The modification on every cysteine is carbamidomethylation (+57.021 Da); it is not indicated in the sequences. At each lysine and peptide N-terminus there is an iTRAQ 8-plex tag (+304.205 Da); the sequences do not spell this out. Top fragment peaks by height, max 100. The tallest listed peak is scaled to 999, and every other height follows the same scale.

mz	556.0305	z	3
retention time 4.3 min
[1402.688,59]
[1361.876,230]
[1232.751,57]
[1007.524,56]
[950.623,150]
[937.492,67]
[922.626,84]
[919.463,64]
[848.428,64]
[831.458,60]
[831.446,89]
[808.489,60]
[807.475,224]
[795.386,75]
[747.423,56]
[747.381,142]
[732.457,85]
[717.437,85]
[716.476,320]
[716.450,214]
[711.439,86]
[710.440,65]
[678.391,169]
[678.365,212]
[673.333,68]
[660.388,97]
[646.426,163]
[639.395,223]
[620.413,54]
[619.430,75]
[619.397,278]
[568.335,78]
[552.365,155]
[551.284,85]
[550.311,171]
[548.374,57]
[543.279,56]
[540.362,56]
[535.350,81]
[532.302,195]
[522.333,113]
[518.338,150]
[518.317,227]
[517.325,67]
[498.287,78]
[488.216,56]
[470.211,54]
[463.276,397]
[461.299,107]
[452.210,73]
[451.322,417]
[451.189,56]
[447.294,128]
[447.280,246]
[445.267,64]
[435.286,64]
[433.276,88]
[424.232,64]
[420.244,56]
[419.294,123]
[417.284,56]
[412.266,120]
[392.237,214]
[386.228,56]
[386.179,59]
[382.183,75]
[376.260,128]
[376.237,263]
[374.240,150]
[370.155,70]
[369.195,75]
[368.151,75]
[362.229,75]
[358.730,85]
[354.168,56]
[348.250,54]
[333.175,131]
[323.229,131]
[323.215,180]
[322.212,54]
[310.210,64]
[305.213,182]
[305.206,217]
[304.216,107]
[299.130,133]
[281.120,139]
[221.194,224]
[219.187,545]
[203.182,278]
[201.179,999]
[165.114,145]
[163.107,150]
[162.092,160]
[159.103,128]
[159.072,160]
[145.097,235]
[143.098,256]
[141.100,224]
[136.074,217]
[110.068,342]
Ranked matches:
  AAAKPPAK - 0.90
Modifications: only the fixed ones
Elemental formula: C55[13C]21H132N19[15N]3O18
Calculated mass: 1665.0706 Da
Precursor mass error: -0.5 ppm
Residues the ladder does not order: A1-A2, P6-A7
Ions assigned: whole tag 305.213, y3++ 310.210, a1 348.250, y4++ 358.730, a2 419.294, b2 447.294, y1 451.322, b3 518.317, y3 619.397, y4 716.450, a4 922.626, b4 950.623

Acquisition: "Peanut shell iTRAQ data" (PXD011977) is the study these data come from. Sample origin: Arachis hypogaea. Sample details: run type: fraction series; material: shell; extract: high-pH reversed-phase peptide fraction; itraq channels: mixed treatment conditions. Protein cleavage by trypsin. Acquisition was done on TripleTOF 5600.